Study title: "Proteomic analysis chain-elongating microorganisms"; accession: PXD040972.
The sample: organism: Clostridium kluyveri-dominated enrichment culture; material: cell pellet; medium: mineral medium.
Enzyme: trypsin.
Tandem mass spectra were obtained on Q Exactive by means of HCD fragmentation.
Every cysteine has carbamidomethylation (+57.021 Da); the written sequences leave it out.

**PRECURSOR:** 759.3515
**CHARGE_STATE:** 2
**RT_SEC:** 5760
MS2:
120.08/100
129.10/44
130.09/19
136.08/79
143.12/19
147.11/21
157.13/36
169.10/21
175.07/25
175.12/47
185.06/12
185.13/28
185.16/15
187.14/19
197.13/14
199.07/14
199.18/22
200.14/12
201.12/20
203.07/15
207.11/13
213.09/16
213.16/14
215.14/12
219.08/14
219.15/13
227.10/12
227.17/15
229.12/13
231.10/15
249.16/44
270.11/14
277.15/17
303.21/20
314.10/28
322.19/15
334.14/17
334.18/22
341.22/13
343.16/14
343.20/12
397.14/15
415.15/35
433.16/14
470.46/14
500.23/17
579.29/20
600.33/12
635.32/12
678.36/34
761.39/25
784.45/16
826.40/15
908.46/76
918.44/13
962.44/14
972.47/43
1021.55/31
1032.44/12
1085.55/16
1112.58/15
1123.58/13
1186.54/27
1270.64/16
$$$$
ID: DSETLFM(+15.99)VEQFR (prob. 0.99)
Formula: C66H100N16O23S; Precursor mass error: +1.1 ppm; Intensity explained: 37%; Backbone bonds with an ion: 7 of 11; Residues whose order the peaks leave open: D1-S2, E3-T4, F6-M7, E9-Q10
Fragment annotation:
F immonium: 120.08
a2: 175.07
y1: 175.12
b2-H2O: 185.06
b2: 203.07
b3-H2O: 314.10
y2: 322.19
b4-H2O: 415.15
b4: 433.16
y4: 579.29
y5: 678.36
y6-CH4SO: 761.39
y7-CH4SO: 908.46
y7: 972.47
y8-CH4SO: 1021.55
y8: 1085.55